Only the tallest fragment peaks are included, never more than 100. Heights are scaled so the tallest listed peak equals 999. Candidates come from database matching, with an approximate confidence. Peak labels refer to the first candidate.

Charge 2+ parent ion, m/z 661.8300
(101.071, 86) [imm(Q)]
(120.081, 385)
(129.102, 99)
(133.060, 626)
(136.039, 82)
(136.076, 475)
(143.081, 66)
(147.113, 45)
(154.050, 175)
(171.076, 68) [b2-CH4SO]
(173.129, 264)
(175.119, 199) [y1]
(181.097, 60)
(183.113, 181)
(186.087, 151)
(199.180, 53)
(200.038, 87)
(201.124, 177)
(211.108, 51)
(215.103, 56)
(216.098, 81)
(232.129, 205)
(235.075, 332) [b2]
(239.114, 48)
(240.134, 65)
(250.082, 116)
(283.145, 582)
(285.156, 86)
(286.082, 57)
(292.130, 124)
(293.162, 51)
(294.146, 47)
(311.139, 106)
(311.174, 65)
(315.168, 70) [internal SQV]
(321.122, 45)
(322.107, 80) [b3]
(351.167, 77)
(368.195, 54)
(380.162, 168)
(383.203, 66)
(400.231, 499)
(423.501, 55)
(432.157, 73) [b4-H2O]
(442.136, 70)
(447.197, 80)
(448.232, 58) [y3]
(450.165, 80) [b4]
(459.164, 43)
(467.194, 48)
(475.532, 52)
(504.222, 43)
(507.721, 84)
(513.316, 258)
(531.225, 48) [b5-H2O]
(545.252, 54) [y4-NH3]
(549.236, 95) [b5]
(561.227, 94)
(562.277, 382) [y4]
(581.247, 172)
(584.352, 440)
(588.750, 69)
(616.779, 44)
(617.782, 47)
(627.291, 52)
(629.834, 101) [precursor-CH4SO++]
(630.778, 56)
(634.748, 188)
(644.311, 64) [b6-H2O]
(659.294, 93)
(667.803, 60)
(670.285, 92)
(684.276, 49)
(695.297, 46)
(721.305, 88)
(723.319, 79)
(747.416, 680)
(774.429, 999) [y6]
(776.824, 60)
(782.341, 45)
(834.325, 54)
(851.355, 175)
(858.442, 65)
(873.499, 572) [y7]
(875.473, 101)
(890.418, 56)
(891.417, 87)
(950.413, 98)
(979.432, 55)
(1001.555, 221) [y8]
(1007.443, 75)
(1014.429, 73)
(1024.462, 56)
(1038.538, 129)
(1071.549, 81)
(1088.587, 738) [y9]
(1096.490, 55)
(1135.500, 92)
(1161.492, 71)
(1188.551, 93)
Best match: SM[Oxidation]SQVLVNC[Carbamidomethyl]LR
Assignment confidence: 0.99
Other possibilities: nothing close
Mods: oxidation on M2 and carbamidomethylation on C9
Molecular formula: C53H95N17O18S2
Mass error: -2.1 ppm
Bond coverage: 7 of 10
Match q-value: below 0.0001

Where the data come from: The biological source of the sample is Lathyrus oleraceus. Recorded for this sample: material: chloroplast membrane fraction; extract: sucrose gradient membrane fraction, in-gel tryptic digest. The digesting enzyme was trypsin. Instrument: Orbitrap Eclipse.